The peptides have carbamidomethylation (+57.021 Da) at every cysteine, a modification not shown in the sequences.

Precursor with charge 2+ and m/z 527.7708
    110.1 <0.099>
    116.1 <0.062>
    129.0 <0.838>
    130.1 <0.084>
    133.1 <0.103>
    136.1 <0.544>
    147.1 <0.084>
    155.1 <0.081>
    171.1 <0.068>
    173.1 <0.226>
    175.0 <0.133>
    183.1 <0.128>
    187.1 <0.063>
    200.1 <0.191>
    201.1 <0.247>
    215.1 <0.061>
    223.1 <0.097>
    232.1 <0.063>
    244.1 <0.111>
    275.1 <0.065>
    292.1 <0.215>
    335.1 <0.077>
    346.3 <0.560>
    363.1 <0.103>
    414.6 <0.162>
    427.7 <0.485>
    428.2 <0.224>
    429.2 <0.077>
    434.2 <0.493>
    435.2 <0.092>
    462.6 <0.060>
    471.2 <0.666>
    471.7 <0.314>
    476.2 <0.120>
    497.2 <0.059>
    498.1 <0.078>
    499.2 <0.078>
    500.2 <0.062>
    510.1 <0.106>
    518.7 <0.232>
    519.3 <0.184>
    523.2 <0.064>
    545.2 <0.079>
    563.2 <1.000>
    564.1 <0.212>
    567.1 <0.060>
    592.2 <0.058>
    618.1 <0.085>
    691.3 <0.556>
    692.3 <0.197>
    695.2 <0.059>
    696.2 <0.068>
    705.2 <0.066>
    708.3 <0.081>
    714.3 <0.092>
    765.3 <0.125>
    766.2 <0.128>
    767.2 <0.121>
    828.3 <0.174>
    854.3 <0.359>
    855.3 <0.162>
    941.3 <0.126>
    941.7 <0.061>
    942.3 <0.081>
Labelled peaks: 136.1 (Imm-Y), 173.1 (a(2)), 175.0 (y(1)), 183.1 (b(2)-H2O), 201.1 (b(2)), 215.1 (y(2)-NH3), 232.1 (y(2)), 346.3 (y(6)++), 363.1 (y(3)), 427.7 (y(7)++), 434.2 (y(4)), 435.2 (y(4) isotope), 471.2 (y(8)++), 518.7 (precursor-H2O++), 545.2 (y(5)-H2O), 563.2 (y(5)), 564.1 (y(5) isotope), 691.3 (y(6)), 854.3 (y(7)), 855.3 (y(7) isotope), 941.3 (y(8))
Sequence: LSYKEAMGR (near certain)
Modified residues: none | Elemental formula: C45H75N13O14S | Theoretical neutral mass: 1053.5277 Da | Mass error: -0.6 ppm | Bonds covered: 8 of 8 | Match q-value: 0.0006 | From protein: Envoplakin (EVPL, Q92817) | Residues: 1991-1999 | Observed mass: 1053.527 Da | Residues the ladder does not order: none

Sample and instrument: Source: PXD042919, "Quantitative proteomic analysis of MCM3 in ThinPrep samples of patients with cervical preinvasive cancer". The biological material was derived from Homo sapiens. The sample: material: cervical cytology cells (ThinPrep liquid-based sample); method: Orbitrap Fusion Lumos, DDA. Protein cleavage by trypsin. Expect fragment mass errors of up to 0.5 m/z.